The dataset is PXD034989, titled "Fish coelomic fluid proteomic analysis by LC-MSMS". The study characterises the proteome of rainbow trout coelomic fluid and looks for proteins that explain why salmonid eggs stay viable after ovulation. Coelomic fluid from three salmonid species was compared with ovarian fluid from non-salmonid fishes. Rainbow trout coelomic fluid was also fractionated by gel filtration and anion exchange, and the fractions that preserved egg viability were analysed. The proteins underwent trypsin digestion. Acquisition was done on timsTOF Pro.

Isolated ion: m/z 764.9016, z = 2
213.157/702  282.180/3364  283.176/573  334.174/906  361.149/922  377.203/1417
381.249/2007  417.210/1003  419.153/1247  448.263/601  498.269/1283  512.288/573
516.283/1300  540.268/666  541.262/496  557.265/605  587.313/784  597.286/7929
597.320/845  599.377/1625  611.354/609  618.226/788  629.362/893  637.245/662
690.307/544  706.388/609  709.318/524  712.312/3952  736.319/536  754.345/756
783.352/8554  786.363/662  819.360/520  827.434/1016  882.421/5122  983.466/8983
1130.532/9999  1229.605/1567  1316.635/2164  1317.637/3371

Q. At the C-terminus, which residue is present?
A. Lysine [K].

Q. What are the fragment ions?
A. 377.203 is y3; 540.268 is y4; 597.286 is y5; 712.312 is y6; 783.352 is y7; 882.421 is y8; 983.466 is y9; 1130.532 is y10; 1229.605 is y11; 1316.635 is y12; 213.157 is b2; 282.180 is b3-18; 381.249 is b4-18; 629.362 is b6-18; 334.174 is internal-SVF; 1317.637 is y12 iso1

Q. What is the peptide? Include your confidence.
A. VISVFTVADGYTEK
Estimated confidence: near certain

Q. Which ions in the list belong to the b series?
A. b2.

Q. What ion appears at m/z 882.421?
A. m/z 882.421 is labelled y8, which refers to the last 8 residues (VADGYTEK), charge 1+.

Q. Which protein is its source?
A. WD repeat domain 1 (A0A8C2AWA2, Cyprinus carpio), residues 516 to 529; the same sequence is also encoded elsewhere (other genes: 3).

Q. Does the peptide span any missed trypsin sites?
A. No site was missed.